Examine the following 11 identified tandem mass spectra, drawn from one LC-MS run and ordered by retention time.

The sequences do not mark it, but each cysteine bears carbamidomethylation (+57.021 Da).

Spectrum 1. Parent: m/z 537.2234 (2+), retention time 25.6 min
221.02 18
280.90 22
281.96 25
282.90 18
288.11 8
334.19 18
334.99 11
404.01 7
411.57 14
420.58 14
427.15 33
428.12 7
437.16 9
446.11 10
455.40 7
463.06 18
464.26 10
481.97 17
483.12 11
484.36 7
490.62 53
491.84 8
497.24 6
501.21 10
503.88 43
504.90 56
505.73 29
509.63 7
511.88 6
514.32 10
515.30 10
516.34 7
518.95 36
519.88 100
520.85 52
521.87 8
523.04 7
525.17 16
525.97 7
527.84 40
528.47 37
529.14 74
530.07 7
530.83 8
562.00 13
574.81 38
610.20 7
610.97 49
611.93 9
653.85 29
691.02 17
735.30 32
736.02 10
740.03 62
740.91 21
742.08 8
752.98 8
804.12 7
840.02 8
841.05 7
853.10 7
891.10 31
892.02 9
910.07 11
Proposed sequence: YGIEEM(+15.99)CR
Probability correct: 99%
Backbone bonds with an ion: 5 of 7
Observed mass: 1072.432 Da
Labelled peaks: y5 at 740.03, y4 at 610.97, parent-18^2 at 527.84, y6^2 at 427.15, y5 isotope at 740.91, b2 at 221.02, b4 at 463.06, b3 at 334.19, y3 at 481.97, y7 at 910.07, y4 isotope at 611.93, y6 at 853.10

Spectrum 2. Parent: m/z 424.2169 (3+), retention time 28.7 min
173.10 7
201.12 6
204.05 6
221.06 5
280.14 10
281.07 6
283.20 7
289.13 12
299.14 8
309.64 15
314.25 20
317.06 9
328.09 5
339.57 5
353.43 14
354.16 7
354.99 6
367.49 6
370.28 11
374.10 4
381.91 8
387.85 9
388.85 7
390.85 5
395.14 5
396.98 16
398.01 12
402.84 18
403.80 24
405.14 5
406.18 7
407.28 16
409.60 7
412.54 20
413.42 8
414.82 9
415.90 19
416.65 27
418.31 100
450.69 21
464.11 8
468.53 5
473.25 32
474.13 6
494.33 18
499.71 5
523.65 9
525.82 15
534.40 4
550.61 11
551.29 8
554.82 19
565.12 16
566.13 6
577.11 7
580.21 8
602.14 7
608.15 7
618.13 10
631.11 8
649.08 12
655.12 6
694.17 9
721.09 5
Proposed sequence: M(+15.99)KETAETFLGK
Probability correct: 95%
Backbone bonds with an ion: 5 of 10
Observed mass: 1269.629 Da
Labelled peaks: parent-18^3 at 418.31, b5^2 at 289.13, y3 at 317.06, y5^2 at 283.20, y2 at 204.05, b3 at 405.14, b9^2 at 534.40

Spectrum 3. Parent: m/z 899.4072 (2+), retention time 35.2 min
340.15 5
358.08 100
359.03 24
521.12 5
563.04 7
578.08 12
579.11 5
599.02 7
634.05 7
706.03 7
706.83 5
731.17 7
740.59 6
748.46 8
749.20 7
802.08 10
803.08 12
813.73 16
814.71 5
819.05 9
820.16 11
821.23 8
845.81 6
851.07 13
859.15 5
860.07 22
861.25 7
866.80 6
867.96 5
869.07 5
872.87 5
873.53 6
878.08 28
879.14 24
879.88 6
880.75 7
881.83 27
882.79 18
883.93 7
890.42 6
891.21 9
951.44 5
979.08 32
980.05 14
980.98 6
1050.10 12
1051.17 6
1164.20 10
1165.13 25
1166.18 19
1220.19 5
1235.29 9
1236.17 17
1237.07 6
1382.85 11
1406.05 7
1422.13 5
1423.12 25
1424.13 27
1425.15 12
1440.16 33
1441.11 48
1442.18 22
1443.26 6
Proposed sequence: TAENFANATGDQGYPGGK
Probability correct: 99%
Backbone bonds with an ion: 9 of 17
Observed mass: 1796.800 Da
Labelled peaks: y4 at 358.08, b14 at 1440.16, y10 at 979.08, y9 at 878.08, y4 isotope at 359.03, y9-18 at 860.07, y10 isotope at 980.05, y11 at 1050.10, y8-18 at 803.08, y6 at 578.08, y12 at 1164.20, b8-17 at 802.08, y13 at 1235.29, b8 at 819.05, b5 at 563.04, b6 at 634.05, y7 at 706.03, b7-17 at 731.17, y9-18 isotope at 861.25, y11 isotope at 1051.17, b12 at 1220.19, y6 isotope at 579.11, y5 at 521.12

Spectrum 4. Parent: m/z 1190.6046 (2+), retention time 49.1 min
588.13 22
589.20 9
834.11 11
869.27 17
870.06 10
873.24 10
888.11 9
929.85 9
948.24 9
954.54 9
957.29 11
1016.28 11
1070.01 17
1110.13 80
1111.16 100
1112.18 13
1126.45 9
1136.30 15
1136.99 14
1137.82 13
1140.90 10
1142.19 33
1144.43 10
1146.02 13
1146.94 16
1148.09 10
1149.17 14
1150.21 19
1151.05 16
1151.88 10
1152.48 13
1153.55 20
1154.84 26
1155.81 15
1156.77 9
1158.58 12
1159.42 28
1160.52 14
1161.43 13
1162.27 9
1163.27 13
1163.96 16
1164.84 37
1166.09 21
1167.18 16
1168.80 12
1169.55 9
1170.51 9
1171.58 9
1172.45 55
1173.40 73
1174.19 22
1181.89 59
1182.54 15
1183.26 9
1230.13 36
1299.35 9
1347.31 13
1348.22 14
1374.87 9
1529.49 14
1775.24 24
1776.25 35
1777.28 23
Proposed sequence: QLLLHPESDNSAQLSQIETEK
Probability correct: 90%
Backbone bonds with an ion: 2 of 20
Observed mass: 2379.195 Da
Labelled peaks: parent-18^2 at 1181.89, y19^2 at 1070.01, y17^2 at 957.29

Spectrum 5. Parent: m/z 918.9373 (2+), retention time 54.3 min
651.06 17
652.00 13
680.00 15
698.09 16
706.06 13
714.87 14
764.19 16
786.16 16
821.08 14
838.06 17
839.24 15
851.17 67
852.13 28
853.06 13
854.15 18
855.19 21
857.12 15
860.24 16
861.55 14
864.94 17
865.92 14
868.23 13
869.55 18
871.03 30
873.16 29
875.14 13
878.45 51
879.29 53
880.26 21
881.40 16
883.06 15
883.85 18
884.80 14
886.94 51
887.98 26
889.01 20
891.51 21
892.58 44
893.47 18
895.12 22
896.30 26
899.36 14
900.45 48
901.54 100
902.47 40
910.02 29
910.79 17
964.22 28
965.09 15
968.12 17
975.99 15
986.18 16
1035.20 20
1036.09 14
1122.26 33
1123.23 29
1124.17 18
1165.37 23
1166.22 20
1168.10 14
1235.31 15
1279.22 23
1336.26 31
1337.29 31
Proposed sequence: NDDGVTLSALSLM(+15.99)NQDK
Probability correct: 99%
Backbone bonds with an ion: 7 of 16
Observed mass: 1835.860 Da
Labelled peaks: y7 at 851.17, y10 at 1122.26, b9 at 873.16, y10 isotope at 1123.23, y8 at 964.22, y7 isotope at 852.13, b9-18 at 855.19, y9 at 1035.20, y5 at 651.06, b10 at 986.18, y6 at 764.19, b7-17 at 698.09, y11 at 1235.31, y8 isotope at 965.09, y9 isotope at 1036.09

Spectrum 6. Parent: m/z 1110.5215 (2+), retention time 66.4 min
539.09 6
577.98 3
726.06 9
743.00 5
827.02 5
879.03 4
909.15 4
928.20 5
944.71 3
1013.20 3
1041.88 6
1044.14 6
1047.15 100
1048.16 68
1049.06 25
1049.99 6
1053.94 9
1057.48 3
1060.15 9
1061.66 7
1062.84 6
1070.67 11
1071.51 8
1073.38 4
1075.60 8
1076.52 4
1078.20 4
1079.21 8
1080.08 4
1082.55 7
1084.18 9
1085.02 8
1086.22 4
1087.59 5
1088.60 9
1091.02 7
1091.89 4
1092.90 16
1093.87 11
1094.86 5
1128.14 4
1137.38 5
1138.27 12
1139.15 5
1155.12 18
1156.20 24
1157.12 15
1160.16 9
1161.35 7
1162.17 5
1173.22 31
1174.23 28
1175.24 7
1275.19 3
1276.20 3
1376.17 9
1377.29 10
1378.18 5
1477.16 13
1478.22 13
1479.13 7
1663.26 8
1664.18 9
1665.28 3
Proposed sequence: DNLTLWTTDIPEDGADTSQK
Probability correct: 90%
Backbone bonds with an ion: 6 of 19
Observed mass: 2219.028 Da
Labelled peaks: y10 at 1047.15, y10 isotope at 1048.16, b10 at 1173.22, b10 isotope at 1174.23, b10-17 at 1156.20, b10-18 at 1155.12, b10-17 isotope at 1157.12, y11 at 1160.16, y13 at 1376.17, b9 at 1060.15, b6-17 at 726.06, y11 isotope at 1161.35, b5-18 at 539.09, b6 at 743.00, b7-17 at 827.02, b8-17 at 928.20, y5 at 577.98, y12 at 1275.19, y12 isotope at 1276.20

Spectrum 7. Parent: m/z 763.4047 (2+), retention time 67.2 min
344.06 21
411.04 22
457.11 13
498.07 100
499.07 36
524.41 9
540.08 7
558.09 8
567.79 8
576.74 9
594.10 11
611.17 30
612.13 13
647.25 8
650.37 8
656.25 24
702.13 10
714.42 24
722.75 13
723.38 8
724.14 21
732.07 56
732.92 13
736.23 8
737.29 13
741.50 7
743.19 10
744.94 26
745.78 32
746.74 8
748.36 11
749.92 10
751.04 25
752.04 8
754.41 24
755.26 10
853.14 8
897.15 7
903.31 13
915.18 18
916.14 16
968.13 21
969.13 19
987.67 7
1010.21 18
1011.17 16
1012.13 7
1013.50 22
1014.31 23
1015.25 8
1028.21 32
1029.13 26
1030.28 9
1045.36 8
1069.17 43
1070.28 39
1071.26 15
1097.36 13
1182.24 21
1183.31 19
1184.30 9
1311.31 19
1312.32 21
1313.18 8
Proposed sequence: TLEITDEILSTYK
Probability correct: 99%
Backbone bonds with an ion: 9 of 12
Observed mass: 1524.795 Da
Labelled peaks: y4 at 498.07, y9 at 1069.17, y4 isotope at 499.07, b9 at 1028.21, y5 at 611.17, b9 isotope at 1029.13, y11^2 at 656.25, parent-18^2 at 754.41, y3 at 411.04, y6 at 724.14, y8 at 968.13, b3 at 344.06, y10 at 1182.24, y10 isotope at 1183.31, y11 at 1311.31, b8 at 915.18, b9-18 at 1010.21, b10-18 at 1097.36, y5 isotope at 612.13, b4 at 457.11, y5-17 at 594.10, b5 at 558.09, y7 at 853.14, b5-18 at 540.08, b8-18 at 897.15

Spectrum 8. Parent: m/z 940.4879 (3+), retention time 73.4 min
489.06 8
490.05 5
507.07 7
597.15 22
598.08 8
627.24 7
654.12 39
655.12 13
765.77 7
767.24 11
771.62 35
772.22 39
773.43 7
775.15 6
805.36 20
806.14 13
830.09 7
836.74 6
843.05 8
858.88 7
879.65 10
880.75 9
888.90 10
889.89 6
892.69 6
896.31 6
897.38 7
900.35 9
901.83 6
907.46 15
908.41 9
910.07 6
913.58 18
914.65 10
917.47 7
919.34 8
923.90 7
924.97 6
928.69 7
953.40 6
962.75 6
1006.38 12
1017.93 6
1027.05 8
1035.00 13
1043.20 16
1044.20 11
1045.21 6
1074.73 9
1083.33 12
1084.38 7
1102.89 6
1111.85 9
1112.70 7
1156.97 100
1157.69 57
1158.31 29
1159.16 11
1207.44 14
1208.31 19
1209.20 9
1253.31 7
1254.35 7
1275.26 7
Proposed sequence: EYLTPM(+15.99)GPTPLHVNPIFEIGPVEPR
Probability correct: 99%
Backbone bonds with an ion: 11 of 24
Observed mass: 2818.442 Da
Labelled peaks: y21^2 at 1156.97, y6 at 654.12, y21^3 at 772.22, y5 at 597.15, y22^3 at 805.36, y9 at 1043.20, y16^2 at 907.46, y22^2 at 1207.44, y19^2 at 1035.00, y6 isotope at 655.12, b19^2 at 1083.33, b9 or y18^2 at 1006.38, y7 at 767.24, y9 isotope at 1044.20, b16^2 at 888.90, b20^2 at 1111.85, y5 isotope at 598.08, b4-18 at 489.06, y11^2 at 627.24, y15^2 at 858.88, b4 at 507.07, y8 at 896.31

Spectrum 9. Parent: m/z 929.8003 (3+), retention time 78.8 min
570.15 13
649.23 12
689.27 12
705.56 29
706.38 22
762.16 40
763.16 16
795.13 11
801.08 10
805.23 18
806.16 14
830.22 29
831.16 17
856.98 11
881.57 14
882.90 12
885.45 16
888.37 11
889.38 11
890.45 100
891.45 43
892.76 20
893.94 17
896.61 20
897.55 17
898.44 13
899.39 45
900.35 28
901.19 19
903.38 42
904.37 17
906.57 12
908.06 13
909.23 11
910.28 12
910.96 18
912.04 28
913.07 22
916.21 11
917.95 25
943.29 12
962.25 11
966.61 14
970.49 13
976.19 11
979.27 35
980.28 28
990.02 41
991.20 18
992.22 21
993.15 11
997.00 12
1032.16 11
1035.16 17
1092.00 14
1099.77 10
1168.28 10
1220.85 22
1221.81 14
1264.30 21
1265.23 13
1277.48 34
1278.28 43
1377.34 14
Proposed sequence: VAGDNIM(+15.99)ICPPLIISENETDELISK
Probability correct: 90%
Backbone bonds with an ion: 10 of 24
Observed mass: 2786.379 Da
Labelled peaks: y16-18^2 at 890.45, y16^2 at 899.39, b9 at 990.02, b14^2 at 762.16, y17^2 at 979.27, b23^2 at 1277.48, b8 at 830.22, b22^2 at 1220.85, y11 at 1264.30, y7 at 805.23, b9 isotope at 991.20, b8 isotope at 831.16, y12 at 1377.34, y11 isotope at 1265.23, b6 at 570.15, y12^2 at 689.27, b12^2 at 649.23, b20^2 at 1099.77

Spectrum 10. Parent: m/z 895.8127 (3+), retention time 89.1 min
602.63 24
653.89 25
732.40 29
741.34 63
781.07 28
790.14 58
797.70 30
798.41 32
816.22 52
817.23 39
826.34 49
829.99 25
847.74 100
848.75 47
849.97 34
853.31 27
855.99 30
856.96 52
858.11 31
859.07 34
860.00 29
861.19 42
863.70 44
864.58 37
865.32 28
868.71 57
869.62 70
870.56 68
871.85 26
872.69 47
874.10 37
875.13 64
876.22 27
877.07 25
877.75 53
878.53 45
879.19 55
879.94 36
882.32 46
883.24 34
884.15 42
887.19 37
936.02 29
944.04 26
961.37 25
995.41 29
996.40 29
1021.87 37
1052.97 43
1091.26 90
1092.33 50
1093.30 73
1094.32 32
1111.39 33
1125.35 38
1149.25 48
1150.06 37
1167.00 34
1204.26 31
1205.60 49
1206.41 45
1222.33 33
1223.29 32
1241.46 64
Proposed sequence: EISALEGVVEHGLFLGM(+15.99)ASEVIIAGK
Probability correct: 99%
Backbone bonds with an ion: 6 of 25
Observed mass: 2684.416 Da
Labelled peaks: b21^2 at 1093.30, b14^2 at 741.34, b16^2 at 826.34, y24^2 at 1222.33, b14-18^2 at 732.40, y18^2 at 944.04, y16^2 at 829.99

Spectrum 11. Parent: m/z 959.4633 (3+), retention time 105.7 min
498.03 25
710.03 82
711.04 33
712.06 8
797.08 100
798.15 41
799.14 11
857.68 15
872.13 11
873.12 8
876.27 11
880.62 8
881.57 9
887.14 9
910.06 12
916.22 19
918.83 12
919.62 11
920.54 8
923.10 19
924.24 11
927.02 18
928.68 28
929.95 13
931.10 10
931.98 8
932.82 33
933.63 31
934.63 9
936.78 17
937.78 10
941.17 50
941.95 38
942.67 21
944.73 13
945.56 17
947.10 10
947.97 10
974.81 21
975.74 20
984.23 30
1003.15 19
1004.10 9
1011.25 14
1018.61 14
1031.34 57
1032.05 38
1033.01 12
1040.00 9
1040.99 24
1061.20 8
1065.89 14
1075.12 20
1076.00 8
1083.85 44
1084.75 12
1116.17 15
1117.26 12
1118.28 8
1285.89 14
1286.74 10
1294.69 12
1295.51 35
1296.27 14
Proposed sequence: (+42.01)-ASSPETLQFLSQCFLNTLSPDPEPR
Probability correct: 90%
Backbone bonds with an ion: 9 of 24
Observed mass: 2875.368 Da
Labelled peaks: y7 at 797.08, y6 at 710.03, b18-18^2 at 1031.34, b19^2 at 1083.85, y7 isotope at 798.15, y22^2 at 1295.51, y6 isotope at 711.04, b17^2 at 984.23, y4 at 498.03, y18^2 or b19-18^2 at 1075.12, b9 at 1003.15, b10 at 1116.17, y9 at 1011.25, b10 isotope at 1117.26, y8 at 910.06, b15^2 at 876.27, b9 isotope at 1004.10, y15^2 at 880.62

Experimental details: Digestion protease: trypsin. The spectra were recorded with CID fragmentation. MS2 resolution: low (0.5 m/z tolerance).